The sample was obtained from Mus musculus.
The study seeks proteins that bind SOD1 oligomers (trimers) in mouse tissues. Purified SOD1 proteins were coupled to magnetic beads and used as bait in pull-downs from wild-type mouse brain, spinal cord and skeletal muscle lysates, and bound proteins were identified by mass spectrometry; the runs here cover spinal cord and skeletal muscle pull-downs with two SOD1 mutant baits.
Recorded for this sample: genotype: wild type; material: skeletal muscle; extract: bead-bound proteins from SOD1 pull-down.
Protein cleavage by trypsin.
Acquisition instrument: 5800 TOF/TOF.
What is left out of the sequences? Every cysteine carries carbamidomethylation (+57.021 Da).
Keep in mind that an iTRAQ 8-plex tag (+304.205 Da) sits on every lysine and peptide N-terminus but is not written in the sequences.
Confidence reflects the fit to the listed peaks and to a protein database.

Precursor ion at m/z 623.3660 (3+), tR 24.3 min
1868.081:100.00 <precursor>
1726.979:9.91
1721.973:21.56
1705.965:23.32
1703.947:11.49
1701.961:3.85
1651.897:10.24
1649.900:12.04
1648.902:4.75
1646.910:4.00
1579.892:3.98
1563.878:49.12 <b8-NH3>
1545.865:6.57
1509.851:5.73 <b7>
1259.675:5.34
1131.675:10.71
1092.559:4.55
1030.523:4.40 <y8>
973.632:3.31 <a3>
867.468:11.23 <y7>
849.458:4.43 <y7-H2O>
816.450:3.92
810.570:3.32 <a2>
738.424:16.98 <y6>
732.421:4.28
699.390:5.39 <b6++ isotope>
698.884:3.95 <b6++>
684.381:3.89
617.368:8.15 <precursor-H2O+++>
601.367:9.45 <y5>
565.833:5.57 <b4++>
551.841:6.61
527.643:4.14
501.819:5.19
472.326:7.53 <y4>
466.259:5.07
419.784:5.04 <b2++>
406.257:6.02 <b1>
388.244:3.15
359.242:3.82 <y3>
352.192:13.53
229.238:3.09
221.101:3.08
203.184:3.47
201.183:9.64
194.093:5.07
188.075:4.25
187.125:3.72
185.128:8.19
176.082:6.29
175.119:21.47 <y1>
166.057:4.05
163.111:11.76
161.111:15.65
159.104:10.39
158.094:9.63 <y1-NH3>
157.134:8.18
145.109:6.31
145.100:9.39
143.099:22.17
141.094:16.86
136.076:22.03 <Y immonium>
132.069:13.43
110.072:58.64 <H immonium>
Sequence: TKYEHELALR (99%)
Modifications: only the fixed ones | Precursor mass error: -0.8 ppm | Explained intensity: 51% | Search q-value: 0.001 | Protein match: Keratin, type I cytoskeletal 16 (KRT16, P08779) | Taxon: Homo sapiens | Observed mass: 1867.076 Da | Order not fixed by the main ion series: A8-L9